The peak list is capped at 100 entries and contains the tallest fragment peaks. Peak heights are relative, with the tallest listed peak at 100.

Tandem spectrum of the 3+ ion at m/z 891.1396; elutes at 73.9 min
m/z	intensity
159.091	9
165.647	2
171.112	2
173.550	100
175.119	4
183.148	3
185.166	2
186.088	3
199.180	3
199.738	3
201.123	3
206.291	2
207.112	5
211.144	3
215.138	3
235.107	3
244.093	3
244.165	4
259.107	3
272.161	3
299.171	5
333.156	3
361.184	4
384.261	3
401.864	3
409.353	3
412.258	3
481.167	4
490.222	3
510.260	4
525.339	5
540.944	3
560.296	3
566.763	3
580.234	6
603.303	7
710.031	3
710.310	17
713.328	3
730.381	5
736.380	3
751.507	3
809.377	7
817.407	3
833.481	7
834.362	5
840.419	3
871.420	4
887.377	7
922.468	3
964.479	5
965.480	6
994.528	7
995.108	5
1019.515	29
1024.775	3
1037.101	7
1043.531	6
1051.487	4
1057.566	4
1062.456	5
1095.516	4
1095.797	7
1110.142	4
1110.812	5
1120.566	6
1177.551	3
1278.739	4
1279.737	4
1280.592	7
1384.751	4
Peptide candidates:
1. GAGLLLLLGQVADGLC[Carbamidomethyl]TPLVGYEADR, probability 99%
Mods: carbamidomethylation on C16; Calculated monoisotopic mass: 2670.4051 Da; Precursor error: -3.0 ppm; Protein: Major facilitator superfamily domain-containing protein 12 (Mfsd12, Q3U481); Residues: 56-81
Assignments:
| m/z | ion |
|---|---|
| 1019.515 | y9 |
| 710.310 | y6 |
| 1280.592 | y11 |
| 809.377 | y7 |
| 1120.566 | y10 |
| 299.171 | b4 |
| 525.339 | b6 |
| 1279.737 | b14 M+1 |
| 510.260 | y9++ |
| 175.119 | y1 |
| 361.184 | y3 |
| 1278.739 | b14 |
| 922.468 | y8 |
| 412.258 | b5 |
| 244.093 | int. ADG |
| 751.507 | b8 |
| 186.088 | b3 |
| 384.261 | a5 |
| 490.222 | y4 |

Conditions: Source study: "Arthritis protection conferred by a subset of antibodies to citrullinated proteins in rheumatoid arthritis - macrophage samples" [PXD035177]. This one is from Mus musculus. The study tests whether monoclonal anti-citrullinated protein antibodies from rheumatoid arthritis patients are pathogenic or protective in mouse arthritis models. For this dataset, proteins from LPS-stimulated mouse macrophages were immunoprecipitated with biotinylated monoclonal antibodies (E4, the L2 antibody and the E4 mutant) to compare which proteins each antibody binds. Experimental condition: material: macrophage protein extract; treatment: LPS stimulation overnight; dose: 500 ng/ml LPS; extract: immunoprecipitation with biotinylated monoclonal antibody. Digestion of the proteins employed trypsin. Fragment spectra were generated by HCD and measured on Orbitrap Fusion Lumos.